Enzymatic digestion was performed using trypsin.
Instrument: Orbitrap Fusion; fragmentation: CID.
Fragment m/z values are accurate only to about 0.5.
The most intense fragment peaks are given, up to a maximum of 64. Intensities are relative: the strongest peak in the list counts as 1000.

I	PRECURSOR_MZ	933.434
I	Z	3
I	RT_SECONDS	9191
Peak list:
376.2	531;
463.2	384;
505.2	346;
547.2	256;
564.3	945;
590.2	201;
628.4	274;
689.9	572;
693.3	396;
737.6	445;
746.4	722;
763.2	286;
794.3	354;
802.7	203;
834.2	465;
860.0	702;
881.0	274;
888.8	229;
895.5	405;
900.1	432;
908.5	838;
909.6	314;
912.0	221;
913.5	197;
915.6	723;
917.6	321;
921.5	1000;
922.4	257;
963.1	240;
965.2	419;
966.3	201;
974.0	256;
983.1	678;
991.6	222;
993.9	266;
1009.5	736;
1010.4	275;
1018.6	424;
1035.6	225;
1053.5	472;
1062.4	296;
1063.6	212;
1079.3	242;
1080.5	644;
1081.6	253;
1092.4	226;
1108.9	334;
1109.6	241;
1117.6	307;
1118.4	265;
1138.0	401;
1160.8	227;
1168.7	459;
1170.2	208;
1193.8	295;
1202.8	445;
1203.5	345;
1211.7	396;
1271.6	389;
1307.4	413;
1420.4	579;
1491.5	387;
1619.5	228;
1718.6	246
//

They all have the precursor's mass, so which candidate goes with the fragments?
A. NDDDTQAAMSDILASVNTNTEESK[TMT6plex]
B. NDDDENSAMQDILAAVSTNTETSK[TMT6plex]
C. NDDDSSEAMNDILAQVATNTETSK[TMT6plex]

Select C (NDDDSSEAMNDILAQVATNTETSK[TMT6plex]).

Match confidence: 99%
Fragment ions: 564.3 (y3); 908.5 (y6); 1009.5 (y7); 746.4 (y12^2 or b14^2); 860.0 (b16^2); 983.1 (y16^2); 1080.5 (y8); 1420.4 (b13); 689.9 (y11^2); 376.2 (y1); 1053.5 (b20^2); 834.2 (b8); 1168.7 (b22^2); 1018.6 (y17^2); 965.2 (b9); 1307.4 (b12); 895.5 (b17^2); 693.3 (y4); 1491.5 (b14); 463.2 (y2); 794.3 (y5); 505.2 (y7^2); 1108.9 (b21-18^2); 917.6 (y15^2); 909.6 (y6 M+1); 1062.4 (y8-18 or b10-17); 763.2 (b7); 1010.4 (y7 M+1); 993.9 (b19-18^2); 974.0 (y16-18^2); 547.2 (y3-17 or b5); 1081.6 (y8 M+1); 1718.6 (b16); 1079.3 (b10); 1619.5 (b15); 1170.2 (y20^2); 802.7 (y13^2); 966.3 (b9 M+1); 590.2 (y9^2)